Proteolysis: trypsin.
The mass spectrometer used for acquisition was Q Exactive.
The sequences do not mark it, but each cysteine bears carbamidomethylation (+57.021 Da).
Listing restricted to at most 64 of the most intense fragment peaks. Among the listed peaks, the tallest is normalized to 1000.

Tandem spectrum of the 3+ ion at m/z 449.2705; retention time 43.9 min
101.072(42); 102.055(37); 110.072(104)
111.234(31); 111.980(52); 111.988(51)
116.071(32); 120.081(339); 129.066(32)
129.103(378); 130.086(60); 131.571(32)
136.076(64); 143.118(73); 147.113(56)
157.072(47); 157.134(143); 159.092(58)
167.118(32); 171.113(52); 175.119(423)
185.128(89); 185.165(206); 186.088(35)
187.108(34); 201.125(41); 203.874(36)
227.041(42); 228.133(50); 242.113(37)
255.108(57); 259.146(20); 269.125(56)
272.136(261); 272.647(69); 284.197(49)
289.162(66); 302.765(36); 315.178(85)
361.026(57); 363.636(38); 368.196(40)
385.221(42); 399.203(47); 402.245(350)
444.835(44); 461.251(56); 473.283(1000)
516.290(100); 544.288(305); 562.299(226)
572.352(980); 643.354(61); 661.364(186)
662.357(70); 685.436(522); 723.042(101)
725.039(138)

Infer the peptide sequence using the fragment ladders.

Since the precursor at m/z 449.2705 has charge 3+, its neutral mass is 1344.790 Da.

Stepping through the y ions from the C-terminus, beginning from water plus a proton (19.018):
y1 175.119: +156.101 = R
y2 289.162: +114.043 = N
y3 402.245: +113.083 = L/I
y4 473.283: +71.038 = A
y5 572.352: +99.069 = V
y6 685.436: +113.084 = L/I
Last y ion to MH+: 660.36 = an unresolved gap

The b series is read from the N-terminus and starts from a proton (1.007):
b? 461.251: +460.244 = an unresolved gap
b? 562.299: +101.048 = T
b? 661.364: +99.065 = V

So far the sequence reads [gap 460.244]TVLVALNR, with masses in place of the unread parts. Leu and Ile weigh the same, so both are written L.

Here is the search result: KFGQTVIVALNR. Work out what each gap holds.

KFGQ accounts for the 460.244 gap (calc. 460.243).
Total: 1344.788 Da calculated, 1344.790 Da from the precursor.

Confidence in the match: secure, 99%
Assignments: 101.07 -> imm(Q); 120.08 -> imm(F); 143.12 -> int. VA-CO; 157.13 -> int. AL-CO; 171.11 -> int. VA; 175.12 -> y1; 185.13 -> int. AL; 186.09 -> int. GQ; 201.13 -> int. TV; 228.13 -> int. LN; 259.15 -> b2-NH3; 272.14 -> y2-NH3; 272.65 -> b5-H2O++; 284.20 -> int. IVA; 289.16 -> y2; 315.18 -> b3-H2O; 385.22 -> y3-NH3; 402.25 -> y3; 461.25 -> b4; 473.28 -> y4; 544.29 -> b5-H2O; 562.30 -> b5; 572.35 -> y5; 643.35 -> b6-H2O; 661.36 -> b6; 685.44 -> y6